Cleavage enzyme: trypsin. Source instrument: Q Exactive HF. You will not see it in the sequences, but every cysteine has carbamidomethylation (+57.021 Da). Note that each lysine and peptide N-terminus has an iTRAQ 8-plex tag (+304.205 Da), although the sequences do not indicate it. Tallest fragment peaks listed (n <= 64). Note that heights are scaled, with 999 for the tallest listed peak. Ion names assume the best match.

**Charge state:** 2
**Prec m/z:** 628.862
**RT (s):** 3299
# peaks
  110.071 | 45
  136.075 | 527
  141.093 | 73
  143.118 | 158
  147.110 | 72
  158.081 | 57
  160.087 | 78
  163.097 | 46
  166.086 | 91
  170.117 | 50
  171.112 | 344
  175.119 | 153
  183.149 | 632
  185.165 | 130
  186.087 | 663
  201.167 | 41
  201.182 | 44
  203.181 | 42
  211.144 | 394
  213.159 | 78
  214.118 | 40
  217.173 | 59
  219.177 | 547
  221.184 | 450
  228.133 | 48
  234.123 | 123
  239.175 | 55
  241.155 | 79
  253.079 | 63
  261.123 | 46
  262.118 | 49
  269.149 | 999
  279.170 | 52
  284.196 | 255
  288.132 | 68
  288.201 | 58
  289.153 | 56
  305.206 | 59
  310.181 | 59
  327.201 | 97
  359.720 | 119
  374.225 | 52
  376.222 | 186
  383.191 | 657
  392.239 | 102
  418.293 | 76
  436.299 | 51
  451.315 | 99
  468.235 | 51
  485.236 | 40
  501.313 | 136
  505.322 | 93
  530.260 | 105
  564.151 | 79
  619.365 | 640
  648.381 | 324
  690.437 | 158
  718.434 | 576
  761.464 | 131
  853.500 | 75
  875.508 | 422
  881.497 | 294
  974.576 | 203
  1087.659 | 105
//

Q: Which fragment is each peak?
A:
b_3: 619.37
b_4: 718.43
imm(Y): 136.08
b_5: 881.50
y_3: 376.22
a_4: 690.44
b_1: 392.24
internal INV: 327.20
b_2: 505.32
y_1: 166.09
a_5: 853.50
y_2: 279.17

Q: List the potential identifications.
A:
  SINVYPIF (prob. 0.99)